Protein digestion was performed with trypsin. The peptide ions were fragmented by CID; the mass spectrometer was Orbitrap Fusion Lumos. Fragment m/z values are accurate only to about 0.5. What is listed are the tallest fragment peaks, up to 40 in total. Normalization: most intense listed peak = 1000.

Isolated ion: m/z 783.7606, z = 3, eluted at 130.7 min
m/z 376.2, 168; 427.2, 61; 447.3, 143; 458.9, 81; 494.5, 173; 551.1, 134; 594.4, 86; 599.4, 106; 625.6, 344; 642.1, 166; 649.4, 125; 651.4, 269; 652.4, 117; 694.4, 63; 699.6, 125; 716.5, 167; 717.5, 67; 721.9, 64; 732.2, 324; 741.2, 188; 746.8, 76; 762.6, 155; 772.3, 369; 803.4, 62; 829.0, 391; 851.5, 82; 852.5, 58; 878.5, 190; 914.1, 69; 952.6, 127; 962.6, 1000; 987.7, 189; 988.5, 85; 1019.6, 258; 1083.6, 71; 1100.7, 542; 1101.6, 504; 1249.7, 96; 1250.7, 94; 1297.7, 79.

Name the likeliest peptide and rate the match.
(+229.16)-SVELEEALPVTTAEGM(+15.99)AK(+229.16)
Posterior probability: 0.99

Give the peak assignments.
1100.7 [b8]; 625.6 [y10^2+]; 651.4 [y4]; 878.5 [b15^2+]; 987.7 [b17^2+]; 376.2 [y1]; 447.3 [y2]; 551.1 [b8^2+]; 952.6 [y7]; 699.6 [b11^2+]; 652.4 [y4 iso1]; 599.4 [b9^2+]; 1249.7 [y10]; 1250.7 [y10 iso1]; 594.4 [y3]; 851.5 [y6]; 458.9 [b6^2+]; 1083.6 [b8-17]; 852.5 [y6 iso1]

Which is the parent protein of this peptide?
Histone H1.10 (H1-10, Q92522), residues 2 to 19.

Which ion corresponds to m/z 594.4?
mz=594.4; ion=y3; description=the last 3 residues (MAK), charge 1+

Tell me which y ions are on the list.
y1, y2, y3, y4, y6, y7 and y10.

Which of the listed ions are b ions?
b6, b8, b9, b11, b15 and b17.